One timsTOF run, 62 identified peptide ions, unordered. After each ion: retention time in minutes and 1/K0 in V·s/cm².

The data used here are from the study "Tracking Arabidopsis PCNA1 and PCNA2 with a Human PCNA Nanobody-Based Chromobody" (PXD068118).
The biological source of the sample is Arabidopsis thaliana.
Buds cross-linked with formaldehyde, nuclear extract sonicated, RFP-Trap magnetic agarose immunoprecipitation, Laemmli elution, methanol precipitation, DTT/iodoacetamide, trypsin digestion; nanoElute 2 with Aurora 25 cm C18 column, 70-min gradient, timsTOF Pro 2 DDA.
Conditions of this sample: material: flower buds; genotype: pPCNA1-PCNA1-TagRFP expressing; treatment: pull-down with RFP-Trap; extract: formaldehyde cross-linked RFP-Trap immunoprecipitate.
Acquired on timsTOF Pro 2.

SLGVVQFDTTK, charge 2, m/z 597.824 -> 1/K0 0.898, RT 39.9 min
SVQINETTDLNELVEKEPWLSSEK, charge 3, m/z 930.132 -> 1/K0 0.985, RT 66.5 min
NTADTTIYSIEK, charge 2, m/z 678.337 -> 1/K0 0.928, RT 29.3 min
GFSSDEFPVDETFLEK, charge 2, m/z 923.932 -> 1/K0 1.097, RT 64.8 min
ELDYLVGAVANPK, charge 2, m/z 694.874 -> 1/K0 1.017, RT 51.0 min
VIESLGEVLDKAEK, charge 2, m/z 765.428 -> 1/K0 1.102, RT 48.9 min
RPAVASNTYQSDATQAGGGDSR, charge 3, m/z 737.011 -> 1/K0 0.873, RT 12.9 min
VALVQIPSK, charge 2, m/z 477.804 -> 1/K0 0.803, RT 37.2 min
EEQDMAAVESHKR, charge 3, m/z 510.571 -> 1/K0 0.799, RT 12.0 min
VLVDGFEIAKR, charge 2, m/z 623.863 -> 1/K0 0.966, RT 41.5 min
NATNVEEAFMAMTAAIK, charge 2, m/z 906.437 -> 1/K0 1.087, RT 76.7 min
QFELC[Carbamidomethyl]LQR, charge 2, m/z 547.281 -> 1/K0 0.867, RT 42.3 min
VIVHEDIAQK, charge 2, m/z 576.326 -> 1/K0 0.894, RT 15.4 min
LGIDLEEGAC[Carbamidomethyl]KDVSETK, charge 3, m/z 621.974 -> 1/K0 0.874, RT 36.0 min
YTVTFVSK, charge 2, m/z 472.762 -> 1/K0 0.801, RT 29.5 min
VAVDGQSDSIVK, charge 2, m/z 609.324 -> 1/K0 0.873, RT 20.2 min
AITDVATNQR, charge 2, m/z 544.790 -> 1/K0 0.831, RT 15.7 min
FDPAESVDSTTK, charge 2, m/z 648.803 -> 1/K0 0.895, RT 22.4 min
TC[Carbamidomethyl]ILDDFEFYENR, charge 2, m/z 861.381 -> 1/K0 1.053, RT 67.3 min
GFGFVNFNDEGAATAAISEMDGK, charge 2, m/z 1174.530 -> 1/K0 1.225, RT 71.2 min
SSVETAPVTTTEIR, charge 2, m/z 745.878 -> 1/K0 0.978, RT 26.4 min
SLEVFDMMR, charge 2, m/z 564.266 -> 1/K0 0.850, RT 62.8 min
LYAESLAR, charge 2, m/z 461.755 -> 1/K0 0.811, RT 22.0 min
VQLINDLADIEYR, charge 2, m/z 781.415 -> 1/K0 1.051, RT 64.3 min
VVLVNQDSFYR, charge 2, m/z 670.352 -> 1/K0 0.952, RT 41.2 min
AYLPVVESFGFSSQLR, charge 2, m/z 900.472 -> 1/K0 1.105, RT 72.7 min
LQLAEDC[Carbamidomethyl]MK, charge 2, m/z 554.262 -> 1/K0 0.857, RT 24.9 min
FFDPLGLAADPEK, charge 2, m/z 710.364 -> 1/K0 0.968, RT 68.4 min
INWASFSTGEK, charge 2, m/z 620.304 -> 1/K0 0.900, RT 45.1 min
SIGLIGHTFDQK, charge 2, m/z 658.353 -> 1/K0 0.977, RT 37.8 min
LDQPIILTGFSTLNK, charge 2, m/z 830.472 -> 1/K0 1.079, RT 69.4 min
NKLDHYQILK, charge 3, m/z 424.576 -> 1/K0 0.769, RT 21.0 min
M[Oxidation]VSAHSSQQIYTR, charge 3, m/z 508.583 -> 1/K0 0.814, RT 12.9 min
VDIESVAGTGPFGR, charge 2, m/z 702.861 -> 1/K0 0.973, RT 49.3 min
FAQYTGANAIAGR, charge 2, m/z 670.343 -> 1/K0 0.931, RT 25.1 min
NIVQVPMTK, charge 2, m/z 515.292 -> 1/K0 0.830, RT 32.4 min
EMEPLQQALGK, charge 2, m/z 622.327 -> 1/K0 0.904, RT 39.3 min
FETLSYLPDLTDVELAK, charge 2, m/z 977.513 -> 1/K0 1.172, RT 74.6 min
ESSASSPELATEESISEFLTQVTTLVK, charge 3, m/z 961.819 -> 1/K0 1.076, RT 82.5 min
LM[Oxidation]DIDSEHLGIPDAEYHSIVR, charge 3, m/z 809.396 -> 1/K0 1.053, RT 63.5 min
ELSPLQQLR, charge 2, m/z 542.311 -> 1/K0 0.847, RT 40.4 min
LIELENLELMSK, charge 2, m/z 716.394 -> 1/K0 0.963, RT 67.0 min
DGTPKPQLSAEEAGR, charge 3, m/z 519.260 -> 1/K0 0.792, RT 16.0 min
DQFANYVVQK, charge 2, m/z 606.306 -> 1/K0 0.900, RT 29.1 min
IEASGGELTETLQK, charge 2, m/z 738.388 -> 1/K0 0.990, RT 31.1 min
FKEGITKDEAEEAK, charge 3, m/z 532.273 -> 1/K0 0.816, RT 12.8 min
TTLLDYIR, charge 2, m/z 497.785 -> 1/K0 0.850, RT 59.6 min
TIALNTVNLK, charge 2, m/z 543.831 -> 1/K0 0.873, RT 40.8 min
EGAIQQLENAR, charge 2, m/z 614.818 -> 1/K0 0.891, RT 27.3 min
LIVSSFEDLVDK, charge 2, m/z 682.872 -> 1/K0 0.947, RT 65.9 min
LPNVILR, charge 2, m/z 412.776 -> 1/K0 0.773, RT 40.0 min
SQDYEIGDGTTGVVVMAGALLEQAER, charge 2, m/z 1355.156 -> 1/K0 1.221, RT 78.0 min
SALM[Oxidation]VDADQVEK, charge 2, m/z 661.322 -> 1/K0 0.930, RT 23.6 min
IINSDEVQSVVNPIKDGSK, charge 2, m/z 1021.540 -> 1/K0 1.221, RT 42.3 min
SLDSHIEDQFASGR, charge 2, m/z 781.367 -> 1/K0 1.032, RT 29.6 min
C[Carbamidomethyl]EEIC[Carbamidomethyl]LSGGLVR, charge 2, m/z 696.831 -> 1/K0 0.953, RT 44.1 min
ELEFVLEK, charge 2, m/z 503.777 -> 1/K0 0.839, RT 48.9 min
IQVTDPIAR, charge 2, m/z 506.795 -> 1/K0 0.819, RT 31.2 min
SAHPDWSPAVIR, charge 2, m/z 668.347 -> 1/K0 0.946, RT 32.3 min
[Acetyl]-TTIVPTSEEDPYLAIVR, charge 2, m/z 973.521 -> 1/K0 1.153, RT 72.0 min
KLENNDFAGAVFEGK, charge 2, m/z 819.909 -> 1/K0 1.041, RT 39.5 min
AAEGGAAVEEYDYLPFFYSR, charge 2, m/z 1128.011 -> 1/K0 1.201, RT 73.1 min